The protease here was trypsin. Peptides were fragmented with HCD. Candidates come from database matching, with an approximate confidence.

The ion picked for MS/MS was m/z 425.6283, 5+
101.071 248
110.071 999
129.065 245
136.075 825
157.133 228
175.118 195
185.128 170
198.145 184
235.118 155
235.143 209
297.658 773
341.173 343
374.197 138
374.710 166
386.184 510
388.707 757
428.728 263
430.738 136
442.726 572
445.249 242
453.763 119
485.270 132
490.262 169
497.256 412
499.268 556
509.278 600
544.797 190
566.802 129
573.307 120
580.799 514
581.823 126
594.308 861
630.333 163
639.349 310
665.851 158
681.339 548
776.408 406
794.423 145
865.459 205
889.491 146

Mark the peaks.
175.12 = y1 +R | 497.26 = y4 +GQH | 594.31 = y5 +P | 297.66 = y5²⁺ | 681.34 = y6 +S | 341.17 = y6²⁺ | 794.42 = y7 +L | 865.46 = y8 +A | 235.12 = b2 +HP | 386.18 = b7²⁺ | 442.73 = b8²⁺ +L | 499.27 = b9²⁺ +L | 580.80 = b10²⁺ +Y | 630.33 = b11²⁺ +V | 665.85 = b12²⁺ +A | 776.41 = y7-H2O | 388.71 = y7-H2O²⁺ | 490.26 = b9-H2O²⁺ | 157.13 = int(AL-CO) | 185.13 = int(AL) | 101.07 = immonium Q | 110.07 = immonium H | 136.08 = immonium Y

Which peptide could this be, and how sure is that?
{"HPEGRGHLLYVALSPGQHR": "99%"}